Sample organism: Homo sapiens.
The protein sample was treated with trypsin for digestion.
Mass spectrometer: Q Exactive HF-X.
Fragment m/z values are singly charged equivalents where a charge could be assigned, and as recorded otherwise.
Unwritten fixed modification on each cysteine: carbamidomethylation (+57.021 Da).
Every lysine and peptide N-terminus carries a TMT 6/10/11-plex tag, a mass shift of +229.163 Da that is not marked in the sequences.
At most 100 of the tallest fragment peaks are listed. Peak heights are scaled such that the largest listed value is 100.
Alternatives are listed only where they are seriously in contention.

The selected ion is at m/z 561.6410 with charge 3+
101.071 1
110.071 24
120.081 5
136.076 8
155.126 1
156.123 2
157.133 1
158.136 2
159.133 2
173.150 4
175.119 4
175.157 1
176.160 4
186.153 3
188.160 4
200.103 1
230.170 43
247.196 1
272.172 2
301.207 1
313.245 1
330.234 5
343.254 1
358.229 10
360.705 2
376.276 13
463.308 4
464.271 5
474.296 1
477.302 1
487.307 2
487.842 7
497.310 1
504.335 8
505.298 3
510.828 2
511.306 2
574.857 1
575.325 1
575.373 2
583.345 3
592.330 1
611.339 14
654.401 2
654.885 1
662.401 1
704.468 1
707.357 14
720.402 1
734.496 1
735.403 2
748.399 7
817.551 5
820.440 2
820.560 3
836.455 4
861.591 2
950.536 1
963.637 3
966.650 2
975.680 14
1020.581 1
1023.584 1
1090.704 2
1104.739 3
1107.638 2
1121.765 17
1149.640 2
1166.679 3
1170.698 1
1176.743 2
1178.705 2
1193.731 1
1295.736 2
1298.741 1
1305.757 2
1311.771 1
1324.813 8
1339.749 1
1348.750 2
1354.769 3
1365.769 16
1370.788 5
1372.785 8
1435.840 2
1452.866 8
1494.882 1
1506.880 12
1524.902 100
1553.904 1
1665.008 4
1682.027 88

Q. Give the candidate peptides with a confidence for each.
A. AYFHVTCAQK
ID confidence: confident, 99%
Alternative assignments: none close

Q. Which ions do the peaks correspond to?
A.
y1 +K	376.276
y2 +Q	504.335
y3 +A	575.373
y4 +C	735.403
y5 +T	836.455
b1 +A	301.207
b2 +Y	464.271
b3 +F	611.339
b4 +H	748.399
y2-NH3	487.307
a3	583.345
a4	720.402
imm Q	101.071
imm H	110.071
imm F	120.081
imm Y	136.076
tag ion	230.170

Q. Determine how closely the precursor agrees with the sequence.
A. Theory gives m/z 561.6411; the error is then -0.3 ppm.